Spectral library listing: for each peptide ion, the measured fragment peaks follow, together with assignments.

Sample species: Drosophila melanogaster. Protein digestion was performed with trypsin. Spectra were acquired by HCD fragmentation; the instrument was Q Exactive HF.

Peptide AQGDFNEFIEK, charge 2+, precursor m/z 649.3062
101.071 25 Imm-Q
102.056 12 Imm-E
104.053 16
110.072 15
120.081 53 Imm-F
129.102 22 y1-H2O
130.086 18 y1-NH3
136.076 21
140.070 25
147.113 30 y1
155.081 7
166.050 36
168.065 8
173.128 13
175.119 18
183.076 81 b2-NH3
185.092 7
200.103 82 b2
203.103 89
213.085 6
223.108 28
231.097 89
233.094 17
233.166 6
240.134 5
243.132 6
251.102 5
255.145 13
258.144 25 y2-H2O
261.090 21
272.171 26
276.157 33 y2
302.760 7
325.186 6
389.239 25 y3
390.132 15
391.160 24 int(FNE)
419.238 29
425.426 6
508.282 5
515.770 7
536.309 39 y4
546.184 5
548.282 22
604.779 12 y10-H2O^2+
631.784 6
665.349 18 y5
674.238 15
679.321 43
693.248 5
710.271 13
755.381 6
779.392 21 y6
790.361 8
808.364 62
824.404 6
911.436 7
920.482 55
926.459 28 y7
937.407 58
1041.487 13 y8
1068.446 79
1098.511 100 y9
1209.556 8
Confidence: near certain

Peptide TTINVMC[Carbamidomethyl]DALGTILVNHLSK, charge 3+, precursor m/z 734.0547
154.264 8
157.097 8
159.077 8 int(GT)
173.127 8
175.107 33 a2
185.092 26 b2-H2O
186.122 16
187.071 10 int(DA)
187.144 15 int(TI-CO)
203.102 45 b2
215.138 9 int(TI)
217.629 7
228.135 46 int(IN)
228.155 7
237.737 7
274.287 11
276.064 12 int(C[Carbamidomethyl]D)
286.136 7
298.176 25 b3-H2O
329.182 8 int(TIN)
345.158 9 int(NVM)
347.101 29 int(C[Carbamidomethyl]DA)
347.232 7 y3
351.176 6 int(VNH)
407.102 12 int(MC[Carbamidomethyl]D)
424.841 11
478.141 24 int(MC[Carbamidomethyl]DA)
484.285 11 y4
510.896 6
598.329 34 y5
697.400 29 y6
761.562 10
810.492 59 y7
841.408 13
922.932 16
923.567 14 y8
958.455 14
1024.607 15 y9
1081.633 100 y10
1194.723 12 y11
1266.783 9
1380.800 13 y13
1435.647 8
1697.124 11
1697.550 13
1698.033 29
1698.588 15
1699.258 29
1700.231 9
Confidence: near certain